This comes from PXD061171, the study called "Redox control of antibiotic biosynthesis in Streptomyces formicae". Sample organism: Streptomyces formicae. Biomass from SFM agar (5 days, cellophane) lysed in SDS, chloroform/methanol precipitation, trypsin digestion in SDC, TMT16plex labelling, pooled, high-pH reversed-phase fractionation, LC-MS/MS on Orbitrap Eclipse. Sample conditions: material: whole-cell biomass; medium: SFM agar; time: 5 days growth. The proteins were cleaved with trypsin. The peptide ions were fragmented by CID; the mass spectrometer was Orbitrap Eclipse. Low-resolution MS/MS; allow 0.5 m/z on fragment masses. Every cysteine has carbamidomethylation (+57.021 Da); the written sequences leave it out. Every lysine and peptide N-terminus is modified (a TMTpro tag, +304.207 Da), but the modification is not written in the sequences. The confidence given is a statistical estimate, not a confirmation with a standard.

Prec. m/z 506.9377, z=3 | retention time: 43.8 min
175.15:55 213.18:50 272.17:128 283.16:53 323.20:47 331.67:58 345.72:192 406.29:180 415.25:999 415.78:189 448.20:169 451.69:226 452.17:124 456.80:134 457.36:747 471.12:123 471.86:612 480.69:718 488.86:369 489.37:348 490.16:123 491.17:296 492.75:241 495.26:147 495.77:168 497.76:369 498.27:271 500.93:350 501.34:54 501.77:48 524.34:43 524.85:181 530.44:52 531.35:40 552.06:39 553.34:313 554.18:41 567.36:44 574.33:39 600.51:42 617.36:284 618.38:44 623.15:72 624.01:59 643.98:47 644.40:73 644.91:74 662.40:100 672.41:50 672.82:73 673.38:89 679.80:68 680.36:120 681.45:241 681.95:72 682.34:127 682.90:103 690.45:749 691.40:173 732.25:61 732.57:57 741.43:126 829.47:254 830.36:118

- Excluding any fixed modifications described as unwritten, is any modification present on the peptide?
  Nope.

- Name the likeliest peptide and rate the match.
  {"TFHPDSGGAAVR": "99%"}

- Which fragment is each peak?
  175.15 (y1) | 345.72 (b3++) | 406.29 (b1) | 415.25 (y9++) | 451.69 (b5++) | 495.26 (b6++) | 500.93 (precursor-H2O+++) | 530.44 (y6) | 553.34 (b2) | 554.18 (b2 13C) | 617.36 (y7) | 618.38 (y7 13C) | 662.40 (a3) | 672.41 (b3-H2O) | 672.82 (b11++) | 690.45 (b3) | 691.40 (b3 13C) | 829.47 (y9) | 830.36 (y9 13C)

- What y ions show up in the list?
  y1, y6, y7 and y9.

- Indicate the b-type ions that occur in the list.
  b1, b2, b3, b5, b6 and b11.

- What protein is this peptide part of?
  phosphatidyl-myo-inositol dimannoside synthase (KY5_2117c, A0A291Q6L5), residues 180 to 191.